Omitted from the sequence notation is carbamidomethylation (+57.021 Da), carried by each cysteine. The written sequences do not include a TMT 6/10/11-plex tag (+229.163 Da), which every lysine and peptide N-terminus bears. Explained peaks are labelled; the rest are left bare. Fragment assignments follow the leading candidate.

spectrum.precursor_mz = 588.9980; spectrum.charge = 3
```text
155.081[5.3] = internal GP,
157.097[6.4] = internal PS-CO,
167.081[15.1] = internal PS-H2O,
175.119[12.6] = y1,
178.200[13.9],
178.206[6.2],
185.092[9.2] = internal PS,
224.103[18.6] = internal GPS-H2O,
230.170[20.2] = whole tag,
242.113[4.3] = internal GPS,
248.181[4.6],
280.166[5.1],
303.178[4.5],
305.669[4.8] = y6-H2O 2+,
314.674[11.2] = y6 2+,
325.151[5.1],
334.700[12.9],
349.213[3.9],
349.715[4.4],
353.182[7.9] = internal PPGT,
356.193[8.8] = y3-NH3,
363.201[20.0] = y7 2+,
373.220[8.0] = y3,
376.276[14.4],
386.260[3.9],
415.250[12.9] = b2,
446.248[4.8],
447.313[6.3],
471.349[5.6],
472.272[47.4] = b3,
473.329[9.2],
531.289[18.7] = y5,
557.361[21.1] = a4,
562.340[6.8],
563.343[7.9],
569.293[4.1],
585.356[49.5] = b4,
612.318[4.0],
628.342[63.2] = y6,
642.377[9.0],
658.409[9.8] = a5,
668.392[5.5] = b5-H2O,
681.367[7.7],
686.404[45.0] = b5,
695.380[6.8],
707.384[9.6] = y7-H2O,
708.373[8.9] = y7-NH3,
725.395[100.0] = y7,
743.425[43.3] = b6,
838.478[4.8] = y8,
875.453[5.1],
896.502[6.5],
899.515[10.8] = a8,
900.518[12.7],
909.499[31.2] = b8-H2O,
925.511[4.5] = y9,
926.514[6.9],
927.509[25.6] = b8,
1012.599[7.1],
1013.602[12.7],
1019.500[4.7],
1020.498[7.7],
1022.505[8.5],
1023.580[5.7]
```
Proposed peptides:
  GQGLTGPSLPPGTPTR, probability 99%
PTMs: only the fixed ones; Mass error: -0.6 ppm; Protein: Peroxisomal bifunctional enzyme (Ehhadh, Q9DBM2); Protein positions: 531-546; Organism: Mus musculus; Observed mass: 1763.972 Da; Residues the ladder does not order: G1-Q2, G12-T13, P14-T15

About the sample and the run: Taxon: Mus musculus. Conditions of this sample: run type: fraction series; material: liver; genotype: Hlcs floxed; time: 24 h fasted; tmt mix: eGFP-injected control and iCre-injected Hlcs liver knockout; fraction: 13. Proteins were cut into peptides with trypsin. The mass spectrometer used was Orbitrap Fusion Lumos, with HCD as the fragmentation method.